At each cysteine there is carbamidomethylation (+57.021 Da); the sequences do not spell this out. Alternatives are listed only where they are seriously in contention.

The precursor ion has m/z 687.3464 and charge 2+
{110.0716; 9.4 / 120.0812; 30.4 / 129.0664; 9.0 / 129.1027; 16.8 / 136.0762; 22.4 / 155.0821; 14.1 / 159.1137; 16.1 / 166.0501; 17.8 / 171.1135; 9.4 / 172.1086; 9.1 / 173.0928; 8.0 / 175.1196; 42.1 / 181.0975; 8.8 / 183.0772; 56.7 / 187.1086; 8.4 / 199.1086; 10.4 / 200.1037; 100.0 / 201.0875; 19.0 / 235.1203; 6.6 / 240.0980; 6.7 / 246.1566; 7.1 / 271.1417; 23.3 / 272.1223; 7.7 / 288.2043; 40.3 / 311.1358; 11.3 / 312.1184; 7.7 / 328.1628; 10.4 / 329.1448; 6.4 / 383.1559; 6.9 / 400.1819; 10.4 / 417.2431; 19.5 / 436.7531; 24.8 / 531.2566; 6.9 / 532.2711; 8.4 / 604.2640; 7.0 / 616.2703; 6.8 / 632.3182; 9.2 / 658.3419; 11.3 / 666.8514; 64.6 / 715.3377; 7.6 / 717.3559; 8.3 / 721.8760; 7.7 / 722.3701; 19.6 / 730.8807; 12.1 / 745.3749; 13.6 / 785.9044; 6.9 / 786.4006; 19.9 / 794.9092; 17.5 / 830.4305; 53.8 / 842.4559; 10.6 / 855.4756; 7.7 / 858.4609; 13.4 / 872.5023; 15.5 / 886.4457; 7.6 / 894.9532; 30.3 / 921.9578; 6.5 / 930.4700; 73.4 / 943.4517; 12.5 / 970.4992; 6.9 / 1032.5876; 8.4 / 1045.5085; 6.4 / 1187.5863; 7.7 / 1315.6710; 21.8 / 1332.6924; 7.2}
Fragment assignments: 175.1196 (y1), 658.3419 (y5), 745.3749 (y6), 858.4609 (y7), 1187.5863 (y10), 187.1086 (b2), 159.1137 (a2), 110.0716 (imm. H), 120.0812 (imm. F)
Plausible peptides:
1. SVDDVLSHFAQR: 0.90
Formula: C59H92N18O20
Calculated mass: 1372.6735 Da
Precursor error: +3.4 ppm
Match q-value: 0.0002
Protein: Dynein axonemal assembly factor 5 (DNAAF5, Q86Y56)
Location: 242-253
Neutral mass: 1372.678 Da
Stretches of unproven order: S1-V2, D3-V5, H8-Q11

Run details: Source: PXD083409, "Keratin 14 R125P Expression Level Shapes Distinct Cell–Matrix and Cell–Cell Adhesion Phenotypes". The origin of the sample is Homo sapiens. Conditions of this sample: material: integrin adhesion complexes from keratinocytes; time: 72 h culture; extract: DTBP-crosslinked integrin adhesion complex isolation, in-gel trypsin digestion. Protein cleavage by trypsin. The peptides were measured on Q Exactive HF.